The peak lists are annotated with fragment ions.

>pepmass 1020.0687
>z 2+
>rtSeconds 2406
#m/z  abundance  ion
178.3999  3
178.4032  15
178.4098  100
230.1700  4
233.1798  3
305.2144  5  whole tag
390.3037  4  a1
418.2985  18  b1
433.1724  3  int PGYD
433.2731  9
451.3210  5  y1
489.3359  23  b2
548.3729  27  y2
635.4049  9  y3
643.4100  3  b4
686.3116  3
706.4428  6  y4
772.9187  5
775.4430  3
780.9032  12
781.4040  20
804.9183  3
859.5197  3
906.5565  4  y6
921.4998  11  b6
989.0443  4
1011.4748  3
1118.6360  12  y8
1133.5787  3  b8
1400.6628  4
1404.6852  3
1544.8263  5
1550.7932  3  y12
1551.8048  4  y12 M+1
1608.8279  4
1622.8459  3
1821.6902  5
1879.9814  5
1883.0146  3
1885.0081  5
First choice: [TMTpro]-LAPGYDPDTVASPK[TMTpro] (99%)
Molecular formula: C80[13C]14H149N17[15N]4O28
Calculated monoisotopic mass: 2038.1232 Da
Mass error: -0.2 ppm
Matched intensity: 38%
Bonds covered: 9 of 13
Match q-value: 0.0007
Protein: E3 ubiquitin-protein ligase HECTD1 (HECTD1, Q9ULT8)
Protein positions: 1334-1347
Taxon: Homo sapiens

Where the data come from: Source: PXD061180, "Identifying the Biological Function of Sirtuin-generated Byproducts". Material from Homo sapiens was analysed. Conditions of this sample: strain: HCT116; material: cell lysate; extract: soluble fraction after 48-58 °C heat gradient; multiplexed treatments: water control, O-acetyl-ADP-ribose, ADP-ribose, nicotinamide, NAD, AMP (1 mM each). For digestion, trypsin was used. Data were collected with HCD fragmentation on Orbitrap Fusion Lumos.